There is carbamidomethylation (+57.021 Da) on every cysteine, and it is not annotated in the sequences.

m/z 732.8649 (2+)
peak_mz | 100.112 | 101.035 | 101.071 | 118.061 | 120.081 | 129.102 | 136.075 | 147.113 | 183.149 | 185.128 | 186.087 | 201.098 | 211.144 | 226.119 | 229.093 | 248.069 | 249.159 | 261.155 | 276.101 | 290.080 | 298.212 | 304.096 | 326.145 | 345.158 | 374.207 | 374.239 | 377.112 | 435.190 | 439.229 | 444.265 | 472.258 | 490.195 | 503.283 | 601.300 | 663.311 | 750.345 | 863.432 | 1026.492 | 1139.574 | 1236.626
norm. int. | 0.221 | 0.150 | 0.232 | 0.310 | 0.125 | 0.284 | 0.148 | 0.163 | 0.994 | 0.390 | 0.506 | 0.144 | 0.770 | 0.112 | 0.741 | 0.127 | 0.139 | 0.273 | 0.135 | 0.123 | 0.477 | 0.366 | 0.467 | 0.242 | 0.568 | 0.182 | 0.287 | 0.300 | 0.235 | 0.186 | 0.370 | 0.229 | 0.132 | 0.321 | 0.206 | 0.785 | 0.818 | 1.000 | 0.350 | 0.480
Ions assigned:
  1026.49 y8
  183.15 int(PL-CO)
  863.43 y7
  750.35 y6
  211.14 int(PL)
  229.09 b2
  374.21 int(PLY)
  1236.63 y10
  326.15 b3
  1139.57 y9
  377.11 int(SCE)
  129.10 y1-H2O
  261.16 y2
  439.23 b4
  101.07 imm Q
  490.20 int(LSCE)
  663.31 y5
  374.24 y3
  147.11 y1
  101.04 b1
  136.08 imm Y
  201.10 a2
  503.28 y4
  248.07 int(SC)
  290.08 int(CE)
  226.12 int(QP)
Interpretation: (carb)-GQPLYLSCELNK [confident]
Calculated monoisotopic mass: 1463.7079 Da | Precursor mass error: +5.0 ppm | Share of listed intensity explained: 71% | Bond coverage: 11 of 11 | Source protein: Titin (TTN, Q8WZ42) | Location: 12154-12165 | Precursor neutral mass: 1463.715 Da | Stretches of unproven order: none

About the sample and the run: The sample derives from Homo sapiens. The sample was digested using trypsin. How were the ions fragmented? By HCD.